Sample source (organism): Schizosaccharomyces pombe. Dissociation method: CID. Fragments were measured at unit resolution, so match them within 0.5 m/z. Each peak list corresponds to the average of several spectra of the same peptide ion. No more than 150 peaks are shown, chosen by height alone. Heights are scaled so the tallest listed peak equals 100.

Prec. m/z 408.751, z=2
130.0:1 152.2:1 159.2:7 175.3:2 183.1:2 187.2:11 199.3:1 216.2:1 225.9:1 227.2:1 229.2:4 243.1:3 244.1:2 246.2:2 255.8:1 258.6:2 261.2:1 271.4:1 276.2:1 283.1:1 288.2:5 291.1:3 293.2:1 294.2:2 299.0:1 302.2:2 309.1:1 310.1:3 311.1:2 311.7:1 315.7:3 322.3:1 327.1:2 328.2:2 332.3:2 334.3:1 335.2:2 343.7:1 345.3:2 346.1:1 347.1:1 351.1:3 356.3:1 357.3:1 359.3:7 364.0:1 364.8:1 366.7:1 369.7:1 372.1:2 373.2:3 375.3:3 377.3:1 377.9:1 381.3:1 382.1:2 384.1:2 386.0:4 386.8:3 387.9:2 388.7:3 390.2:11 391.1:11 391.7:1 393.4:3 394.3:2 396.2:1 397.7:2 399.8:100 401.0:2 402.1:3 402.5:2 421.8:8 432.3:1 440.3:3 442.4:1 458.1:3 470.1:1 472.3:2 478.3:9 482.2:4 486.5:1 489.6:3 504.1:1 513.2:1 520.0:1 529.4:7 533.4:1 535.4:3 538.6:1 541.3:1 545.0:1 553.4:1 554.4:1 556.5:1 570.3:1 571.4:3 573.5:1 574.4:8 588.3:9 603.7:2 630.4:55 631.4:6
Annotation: [(399.8, "p-H2O^2"), (630.4, "y6"), (187.2, "b2"), (159.2, "a2"), (359.3, "y3"), (529.4, "y5"), (631.4, "y6 13C"), (288.2, "b3"), (229.2, "y2-NH3"), (571.4, "b6"), (440.3, "b5-H2O"), (246.2, "y2"), (175.3, "y1"), (472.3, "y4")]
Candidates:
- SVTGLIAR | 0.99
Molecular formula: C35H65N11O11; Monoisotopic mass: 815.4865 Da; Share of listed intensity explained: 53%; Cleavages seen: 6 of 7; From protein: Phosphoribosylformylglycinamidine synthase (ade3, O14228); Residues: 672-679; Protein's organism: Schizosaccharomyces pombe